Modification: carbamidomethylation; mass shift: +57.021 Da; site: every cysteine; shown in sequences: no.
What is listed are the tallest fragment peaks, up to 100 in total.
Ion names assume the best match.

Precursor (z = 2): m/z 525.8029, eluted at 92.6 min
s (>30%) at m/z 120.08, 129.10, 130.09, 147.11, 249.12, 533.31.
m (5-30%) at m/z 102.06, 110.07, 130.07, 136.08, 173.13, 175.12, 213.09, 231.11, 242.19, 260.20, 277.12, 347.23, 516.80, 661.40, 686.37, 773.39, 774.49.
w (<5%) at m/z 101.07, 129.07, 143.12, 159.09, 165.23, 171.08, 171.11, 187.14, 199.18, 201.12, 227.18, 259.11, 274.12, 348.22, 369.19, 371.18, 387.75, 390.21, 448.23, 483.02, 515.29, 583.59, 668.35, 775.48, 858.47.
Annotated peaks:
* 147.11 = y(1) +K
* 260.20 = y(2) +I
* 347.23 = y(3) +S
* 533.31 = y(4) +W
* 661.40 = y(5) +K
* 774.49 = y(6) +L
* 387.75 = y(6)++
* 277.12 = b(2) +EF
* 390.21 = b(3) +L
* 129.10 = y(1)-H2O
* 130.09 = y(1)-NH3
* 242.19 = y(2)-H2O
* 515.29 = y(4)-H2O
* 259.11 = b(2)-H2O
* 686.37 = b(5)-H2O
* 773.39 = b(6)-H2O
* 102.06 = a(1)
* 249.12 = a(2)
* 516.80 = p-H2O++
* 173.13 = internal SI-CO
* 201.12 = internal SI
* 274.12 = internal WS
* 120.08 = imm. F
* 159.09 = imm. W
Putative peptide: EFLKWSIK, probability 99%
Monoisotopic mass: 1049.5910 Da
Precursor mass error: +0.3 ppm

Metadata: Sample species: Homo sapiens. Protease for the digest: trypsin. How were the ions fragmented? By HCD.